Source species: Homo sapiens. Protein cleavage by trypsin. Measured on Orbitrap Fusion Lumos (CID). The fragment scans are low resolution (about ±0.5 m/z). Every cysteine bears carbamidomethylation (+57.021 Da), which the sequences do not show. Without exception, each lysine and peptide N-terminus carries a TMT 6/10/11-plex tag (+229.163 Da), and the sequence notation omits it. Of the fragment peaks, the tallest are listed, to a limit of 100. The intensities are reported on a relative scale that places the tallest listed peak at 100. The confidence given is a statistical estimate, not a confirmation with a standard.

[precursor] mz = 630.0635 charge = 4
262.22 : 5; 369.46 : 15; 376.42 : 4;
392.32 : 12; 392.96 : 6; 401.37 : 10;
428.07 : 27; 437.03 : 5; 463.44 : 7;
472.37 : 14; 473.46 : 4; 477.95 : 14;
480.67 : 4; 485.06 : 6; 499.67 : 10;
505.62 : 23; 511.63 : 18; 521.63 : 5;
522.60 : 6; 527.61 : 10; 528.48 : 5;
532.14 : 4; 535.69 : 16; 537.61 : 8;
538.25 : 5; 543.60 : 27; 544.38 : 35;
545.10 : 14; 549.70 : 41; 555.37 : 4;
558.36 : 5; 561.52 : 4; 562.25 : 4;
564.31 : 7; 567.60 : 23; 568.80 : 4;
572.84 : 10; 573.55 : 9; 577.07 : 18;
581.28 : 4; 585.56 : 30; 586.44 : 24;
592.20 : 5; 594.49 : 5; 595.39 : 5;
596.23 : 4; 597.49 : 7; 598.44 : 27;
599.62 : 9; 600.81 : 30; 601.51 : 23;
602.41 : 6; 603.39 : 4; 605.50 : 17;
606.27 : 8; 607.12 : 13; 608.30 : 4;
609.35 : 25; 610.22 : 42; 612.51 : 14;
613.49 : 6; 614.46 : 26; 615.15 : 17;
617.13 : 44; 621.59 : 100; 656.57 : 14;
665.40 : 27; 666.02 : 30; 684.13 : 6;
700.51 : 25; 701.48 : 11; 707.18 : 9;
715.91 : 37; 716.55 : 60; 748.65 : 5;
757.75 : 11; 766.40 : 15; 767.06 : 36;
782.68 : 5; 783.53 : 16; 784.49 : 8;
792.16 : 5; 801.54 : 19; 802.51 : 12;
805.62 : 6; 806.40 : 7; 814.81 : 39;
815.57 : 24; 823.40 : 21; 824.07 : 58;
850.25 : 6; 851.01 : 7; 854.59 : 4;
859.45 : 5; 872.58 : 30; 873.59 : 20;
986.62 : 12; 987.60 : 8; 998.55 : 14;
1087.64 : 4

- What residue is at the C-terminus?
  K (lysine).

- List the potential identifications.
  EIIDTANTTEM[+15.9949]NSDHHSK [98%]

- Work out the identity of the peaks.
  y4++ 369.46, y1 376.42, y2 463.44, b2 472.37, b2 iso1 473.46, y10+++ 477.95, y11+++ 511.63, y7++ 527.61, y12+++ 549.70, b3 585.56, y9++ 665.40, b4 700.51, b4 iso1 701.48, y10++ 715.91, y11++ 766.40, b5-H2O 783.53, b5-H2O iso1 784.49, b5 801.54, b5 iso1 802.51, y12++ 823.40, b6-H2O 854.59, b6 872.58, b6 iso1 873.59, b7 986.62, b7 iso1 987.60, b8 1087.64